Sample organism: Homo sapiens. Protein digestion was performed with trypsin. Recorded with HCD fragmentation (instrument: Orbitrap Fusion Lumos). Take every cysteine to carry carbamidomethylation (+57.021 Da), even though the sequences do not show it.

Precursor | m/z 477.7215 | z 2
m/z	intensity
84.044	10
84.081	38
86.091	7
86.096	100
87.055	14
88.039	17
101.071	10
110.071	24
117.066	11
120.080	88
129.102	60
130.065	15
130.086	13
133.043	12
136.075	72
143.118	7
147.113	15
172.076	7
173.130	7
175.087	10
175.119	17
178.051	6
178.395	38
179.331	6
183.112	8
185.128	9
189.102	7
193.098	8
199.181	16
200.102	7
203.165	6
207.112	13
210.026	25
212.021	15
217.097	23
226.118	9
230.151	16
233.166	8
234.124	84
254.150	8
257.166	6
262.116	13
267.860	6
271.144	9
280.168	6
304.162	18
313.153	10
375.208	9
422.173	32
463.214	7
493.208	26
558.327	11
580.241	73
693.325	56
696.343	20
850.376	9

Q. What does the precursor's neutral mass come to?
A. 953.428 Da. Working: subtract the proton mass 1.00728 from the m/z, then multiply by 2.

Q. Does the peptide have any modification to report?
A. No reportable modification.

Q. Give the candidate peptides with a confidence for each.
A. NFLSACDK (prob. 98%)

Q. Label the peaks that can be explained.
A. 84.08 immonium K-17, 86.10 immonium L/I, 87.06 a(1), 88.04 immonium D, 120.08 immonium F, 129.10 y(1)-18, 130.09 y(1)-17, 133.04 immonium C(cam), 147.11 y(1), 234.12 a(2), 262.12 b(2), 375.21 b(3), 422.17 y(3), 493.21 y(4), 580.24 y(5), 693.33 y(6)

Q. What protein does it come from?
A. Protein S100-A7A (S100A7A, Q86SG5), residues 42 to 49 (other genes whose proteins hold it: 1).

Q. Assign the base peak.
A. The ion immonium L/I accounts for m/z 86.096: the immonium ion of leucine or isoleucine.

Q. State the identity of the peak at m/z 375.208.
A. m/z 375.208 is b(3): the first 3 residues (NFL), charge 1+.